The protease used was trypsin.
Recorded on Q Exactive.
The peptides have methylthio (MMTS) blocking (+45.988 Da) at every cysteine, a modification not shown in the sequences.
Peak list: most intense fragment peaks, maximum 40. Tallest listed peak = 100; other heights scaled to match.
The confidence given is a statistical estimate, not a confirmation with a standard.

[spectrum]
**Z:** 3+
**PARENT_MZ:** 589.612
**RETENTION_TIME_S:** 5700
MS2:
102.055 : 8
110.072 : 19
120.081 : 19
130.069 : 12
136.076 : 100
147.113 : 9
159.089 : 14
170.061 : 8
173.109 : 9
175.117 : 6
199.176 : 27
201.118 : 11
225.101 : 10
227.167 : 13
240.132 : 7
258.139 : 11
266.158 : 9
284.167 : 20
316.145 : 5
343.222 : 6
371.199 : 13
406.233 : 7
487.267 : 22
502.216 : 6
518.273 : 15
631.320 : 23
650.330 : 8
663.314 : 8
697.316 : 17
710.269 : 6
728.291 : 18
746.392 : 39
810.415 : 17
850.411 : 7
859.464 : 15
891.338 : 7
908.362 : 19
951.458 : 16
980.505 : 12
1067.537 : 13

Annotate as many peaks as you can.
{"y1": 147.113, "y2": 284.167, "y3": 371.199, "y4": 518.273, "y6": 746.392, "y7": 859.464, "b4": 502.216, "b7": 908.362, "b7-NH3": 891.338, "imm. E": 102.055, "imm. H": 110.072, "imm. F": 120.081, "imm. Y": 136.076}

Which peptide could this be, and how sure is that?
KDEEENYLDLFSHK
Estimated confidence: 0.99